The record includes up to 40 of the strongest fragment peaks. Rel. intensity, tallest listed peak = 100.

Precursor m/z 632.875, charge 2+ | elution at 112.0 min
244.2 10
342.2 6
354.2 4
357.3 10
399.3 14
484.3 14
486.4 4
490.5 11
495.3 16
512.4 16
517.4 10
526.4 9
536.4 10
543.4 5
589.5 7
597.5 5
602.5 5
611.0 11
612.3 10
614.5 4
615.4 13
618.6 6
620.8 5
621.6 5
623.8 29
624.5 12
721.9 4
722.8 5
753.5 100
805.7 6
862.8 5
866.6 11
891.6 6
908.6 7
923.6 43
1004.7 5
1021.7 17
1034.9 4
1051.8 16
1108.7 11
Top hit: [Carbamidomethyl]-VGQGLPLWLPK (80%)
Interpreted peaks: 244.2 = y2, 342.2 = b3, 357.3 = y3, 399.3 = b4, 495.3 = b5-NH3, 512.4 = b5, 526.4 = y4-NH3 or y9++, 543.4 = y4, 623.8 = p-H2O++, 753.5 = y6, 866.6 = y7, 891.6 = b8-NH3, 908.6 = b8, 923.6 = y8, 1004.7 = b9-NH3, 1021.7 = b9, 1051.8 = y9, 1108.7 = y10

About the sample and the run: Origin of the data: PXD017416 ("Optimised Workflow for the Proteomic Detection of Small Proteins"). Sample organism: Bacillus subtilis subsp. subtilis str. 168. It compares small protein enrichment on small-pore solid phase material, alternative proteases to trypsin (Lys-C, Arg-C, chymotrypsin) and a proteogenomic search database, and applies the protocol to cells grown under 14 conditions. Sample conditions: strain: 168 trp+; material: cells; extract: Lys-C digest; method: LTQ Orbitrap Elite, CID. Proteolytic enzyme: trypsin. Peptide fragmentation: CID. Fragment m/z values are accurate only to about 0.5.